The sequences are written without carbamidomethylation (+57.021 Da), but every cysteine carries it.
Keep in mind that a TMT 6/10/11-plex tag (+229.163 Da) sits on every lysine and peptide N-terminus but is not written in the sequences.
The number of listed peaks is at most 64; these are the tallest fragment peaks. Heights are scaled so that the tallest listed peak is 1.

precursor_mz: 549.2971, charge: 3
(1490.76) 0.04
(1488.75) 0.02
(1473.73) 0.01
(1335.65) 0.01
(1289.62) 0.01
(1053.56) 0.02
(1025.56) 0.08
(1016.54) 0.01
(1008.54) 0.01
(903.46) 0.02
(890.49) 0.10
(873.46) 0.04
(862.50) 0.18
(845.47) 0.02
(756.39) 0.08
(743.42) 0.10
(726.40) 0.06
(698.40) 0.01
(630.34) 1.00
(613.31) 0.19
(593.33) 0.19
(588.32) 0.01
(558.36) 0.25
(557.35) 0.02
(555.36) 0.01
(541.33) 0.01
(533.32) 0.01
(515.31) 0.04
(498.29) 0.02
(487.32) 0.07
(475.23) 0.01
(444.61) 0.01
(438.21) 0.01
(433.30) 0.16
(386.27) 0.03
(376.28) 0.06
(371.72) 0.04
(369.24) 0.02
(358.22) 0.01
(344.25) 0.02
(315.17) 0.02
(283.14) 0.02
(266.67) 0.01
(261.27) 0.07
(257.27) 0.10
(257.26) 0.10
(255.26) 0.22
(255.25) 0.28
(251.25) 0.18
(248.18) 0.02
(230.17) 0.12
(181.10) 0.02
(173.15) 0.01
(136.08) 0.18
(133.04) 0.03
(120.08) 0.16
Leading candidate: REDIFYCGK
Conf.: 0.99
Next best: none
Theoretical neutral mass: 1644.8700 Da | Intensity explained: 64% | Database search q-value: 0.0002 | Measured neutral mass: 1644.869 Da
Assignments: 120.08: Imm-F | 133.04: Imm-C(cam) | 136.08: Imm-Y | 230.17: whole tag | 376.28: y1+ | 386.27: b1+ | 433.30: y2+ | 487.32: a2+ | 498.29: b2-NH3+ | 515.31: b2+ | 593.33: y3+ | 613.31: b3-NH3+ | 630.34: b3+ | 726.40: b4-NH3+ | 743.42: b4+ | 756.39: y4+ | 862.50: a5+ | 873.46: b5-NH3+ | 890.49: b5+ | 903.46: y5+ | 1016.54: y6+ | 1025.56: a6+ | 1053.56: b6+

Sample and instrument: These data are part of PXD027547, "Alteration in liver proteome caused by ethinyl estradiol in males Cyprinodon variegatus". Origin (species): Cyprinodon variegatus. Experimental condition: run type: fraction series; material: liver; sex: male; TMT mix: 5 ethinyl estradiol 100 ng/L pools and 5 solvent control (DMSO) pools; time: 7 days exposure. Cleaved with trypsin. Recorded on LTQ Orbitrap Elite.